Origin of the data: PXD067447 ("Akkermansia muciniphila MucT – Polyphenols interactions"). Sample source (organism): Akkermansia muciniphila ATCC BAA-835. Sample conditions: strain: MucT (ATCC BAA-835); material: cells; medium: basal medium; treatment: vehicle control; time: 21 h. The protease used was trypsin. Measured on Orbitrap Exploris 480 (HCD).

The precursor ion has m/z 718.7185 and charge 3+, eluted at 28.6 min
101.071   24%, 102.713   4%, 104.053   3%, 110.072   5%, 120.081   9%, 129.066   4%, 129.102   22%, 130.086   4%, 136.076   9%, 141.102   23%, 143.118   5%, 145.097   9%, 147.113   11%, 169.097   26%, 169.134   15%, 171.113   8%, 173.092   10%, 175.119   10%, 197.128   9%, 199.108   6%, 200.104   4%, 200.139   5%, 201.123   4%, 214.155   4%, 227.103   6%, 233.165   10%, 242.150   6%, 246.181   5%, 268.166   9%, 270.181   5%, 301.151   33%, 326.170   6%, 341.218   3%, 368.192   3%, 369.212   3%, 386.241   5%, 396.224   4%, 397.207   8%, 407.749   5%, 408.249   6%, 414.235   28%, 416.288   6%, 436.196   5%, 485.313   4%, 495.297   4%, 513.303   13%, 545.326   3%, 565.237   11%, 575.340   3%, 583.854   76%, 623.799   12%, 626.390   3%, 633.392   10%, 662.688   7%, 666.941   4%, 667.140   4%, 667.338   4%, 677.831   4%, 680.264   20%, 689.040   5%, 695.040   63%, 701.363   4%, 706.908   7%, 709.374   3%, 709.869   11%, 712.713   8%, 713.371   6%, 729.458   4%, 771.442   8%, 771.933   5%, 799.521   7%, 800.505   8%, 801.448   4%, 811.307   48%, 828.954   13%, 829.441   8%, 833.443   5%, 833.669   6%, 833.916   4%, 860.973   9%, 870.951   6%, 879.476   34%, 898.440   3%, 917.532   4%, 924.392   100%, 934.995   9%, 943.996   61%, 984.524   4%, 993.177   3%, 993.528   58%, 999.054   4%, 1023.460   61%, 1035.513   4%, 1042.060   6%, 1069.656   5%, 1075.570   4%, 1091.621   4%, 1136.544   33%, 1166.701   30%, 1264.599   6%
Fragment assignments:
147.113: y1+
246.181: y2+
416.288: y4+
545.326: y5+
729.458: y7+
706.908: y13++
771.442: y14++
828.954: y15++
879.476: y16++
943.996: y17++
993.528: y18++
662.688: y18+++
1042.060: y19++
695.040: y19+++
169.097: b2+
268.166: b3+
397.207: b4+
677.831: b12++
898.440: b17++
129.102: y1-H2O+
130.086: y1-NH3+
870.951: y16-NH3++
934.995: y17-H2O++
984.524: y18-H2O++
141.102: a2+
369.212: a4+
712.713: precursor-H2O+++
270.181: int. GLV
326.170: int. PVE
101.071: imm. Q
Sequence: APVETDEQRAEKAALEGLVK
Match confidence: confident
Modified residues: none
Monoisotopic mass: 2153.1328 Da
Error: +0.4 ppm
Intensity explained: 36%
Organism: Akkermansia muciniphila
Residues the ladder does not order: Q8-K12, A14-L15
Probable co-eluting peptide: TAQLVIMDESACR/2 at m/z 718.85, with b2+ 173.092, y1+ 175.119, b3+ 301.151, b4+ 414.235, y4+ 436.196, b5+ 513.303, y5+ 565.237, b6+ 626.390, y6+ 680.264, y7+ 811.307, y8+ 924.392, y9+ 1023.460, y10+ 1136.544, y11+ 1264.599